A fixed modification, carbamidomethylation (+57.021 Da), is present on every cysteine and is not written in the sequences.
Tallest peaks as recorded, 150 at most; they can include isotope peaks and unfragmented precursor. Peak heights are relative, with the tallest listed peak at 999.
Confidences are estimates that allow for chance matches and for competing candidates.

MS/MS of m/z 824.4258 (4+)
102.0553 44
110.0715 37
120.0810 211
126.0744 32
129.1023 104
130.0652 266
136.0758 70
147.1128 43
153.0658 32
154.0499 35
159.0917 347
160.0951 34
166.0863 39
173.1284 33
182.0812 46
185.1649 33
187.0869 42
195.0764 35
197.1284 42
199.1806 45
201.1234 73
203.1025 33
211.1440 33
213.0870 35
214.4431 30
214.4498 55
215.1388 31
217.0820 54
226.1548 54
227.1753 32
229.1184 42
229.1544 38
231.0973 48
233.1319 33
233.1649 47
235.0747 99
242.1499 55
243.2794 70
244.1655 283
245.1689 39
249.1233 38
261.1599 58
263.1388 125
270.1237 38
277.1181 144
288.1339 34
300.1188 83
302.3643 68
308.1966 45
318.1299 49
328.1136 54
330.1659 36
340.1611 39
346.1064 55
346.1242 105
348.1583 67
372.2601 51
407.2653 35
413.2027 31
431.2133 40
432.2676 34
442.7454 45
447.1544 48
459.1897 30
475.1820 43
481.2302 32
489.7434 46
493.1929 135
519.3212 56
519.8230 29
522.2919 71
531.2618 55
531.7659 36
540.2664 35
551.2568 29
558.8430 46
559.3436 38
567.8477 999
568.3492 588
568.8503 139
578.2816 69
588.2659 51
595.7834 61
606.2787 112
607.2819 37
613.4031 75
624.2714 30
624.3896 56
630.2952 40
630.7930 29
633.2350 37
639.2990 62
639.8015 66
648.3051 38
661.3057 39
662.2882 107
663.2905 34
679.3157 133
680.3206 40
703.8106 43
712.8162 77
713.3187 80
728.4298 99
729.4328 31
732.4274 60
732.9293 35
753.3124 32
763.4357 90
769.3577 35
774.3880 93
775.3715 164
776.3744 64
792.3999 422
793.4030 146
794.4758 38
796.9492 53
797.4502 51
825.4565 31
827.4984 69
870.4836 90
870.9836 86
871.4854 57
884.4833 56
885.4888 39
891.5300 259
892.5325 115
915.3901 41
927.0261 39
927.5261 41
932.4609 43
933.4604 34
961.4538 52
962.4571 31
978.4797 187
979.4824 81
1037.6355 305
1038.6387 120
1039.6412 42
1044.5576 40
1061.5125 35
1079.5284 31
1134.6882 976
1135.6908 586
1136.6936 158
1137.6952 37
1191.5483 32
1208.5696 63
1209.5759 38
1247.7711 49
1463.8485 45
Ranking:
1. QLDHNAIWTESM(ox)LFETDIPPLVDQLKPK, near certain
Modified residues: oxidation on M12; Molecular formula: C149H232N36O46S; Cleavages seen: 20 of 27; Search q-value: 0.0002; Observed mass: 3293.674 Da; Stretches of unproven order: Q1-L2, D3-A6, T16-D17, P20-L21, Q24-L25
Annotation:
147.1128: y1 +K
244.1655: y2 +P
372.2601: y3 +K
613.4031: y5 +QL
728.4298: y6 +D
827.4984: y7 +V
1037.6355: y9 +PL
519.3212: y9++
1134.6882: y10 +P
567.8477: y10++
1247.7711: y11 +I
624.3896: y11++
1463.8485: y13 +TD
732.4274: y13++
796.9492: y14++ +E
870.4836: y15++ +F
927.0261: y16++ +L
242.1499: b2 +QL
679.3157: b6
340.1611: b6++
792.3999: b7 +I
978.4797: b8 +W
489.7434: b8++
1079.5284: b9 +T
540.2664: b9++
1208.5696: b10 +E
648.3051: b11++ +S
129.1023: y1-H2O
226.1548: y2-H2O
558.8430: y10-H2O++
661.3057: b6-H2O
662.2882: b6-NH3
774.3880: b7-H2O
775.3715: b7-NH3
961.4538: b8-NH3
481.2302: b8-NH3++
1061.5125: b9-H2O
531.2618: b9-H2O++
1191.5483: b10-NH3
595.7834: b10-H2O++
639.2990: b11-H2O++
712.8162: b12-H2O++
769.3577: b13-H2O++
201.1234: int(LD-CO)
203.1025: int(TE-CO)
211.1440: int(IP)
213.0870: int(TE-H2O)
217.0820: int(ES)
229.1184: int(LD)
231.0973: int(TE)
233.1649: int(LF-CO)
235.0747: int(SM(ox))
249.1233: int(FE-CO)
261.1599: int(LF)
270.1237: int(WT-H2O)
277.1181: int(FE)
288.1339: int(WT)
300.1188: int(TES-H2O)
308.1966: int(IPP)
318.1299: int(TES)
328.1136: int(ETD-H2O)
330.1659: int(TDI)
346.1242: int(ETD)
348.1583: int(SM(ox)L)
407.2653: int(PPLV)
493.1929: int(FETD)
522.2919: int(PPLVD)
102.0553: immonium E
110.0715: immonium H
120.0810: immonium F
159.0917: immonium W
160.0951: immonium W 13C
245.1689: y2 13C
519.8230: y9++ 13C
531.7659: b9-H2O++ 13C
559.3436: y10-H2O++ 13C
568.3492: y10++ 13C
568.8503: y10++ 13C2
639.8015: b11-H2O++ 13C
663.2905: b6-NH3 13C
680.3206: b6 13C
713.3187: b12-H2O++ 13C
729.4328: y6 13C
732.9293: y13++ 13C
776.3744: b7-NH3 13C
793.4030: b7 13C
797.4502: y14++ 13C
870.9836: y15++ 13C
871.4854: y15++ 13C2
927.5261: y16++ 13C
962.4571: b8-NH3 13C
979.4824: b8 13C
1038.6387: y9 13C
1039.6412: y9 13C2
1135.6908: y10 13C
1136.6936: y10 13C2
1137.6952: y10 13C3
1209.5759: b10 13C

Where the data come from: Taxonomy: Legionella pneumophila. The proteins underwent trypsin digestion. The instrument in this experiment was Q Exactive; ions were fragmented by HCD.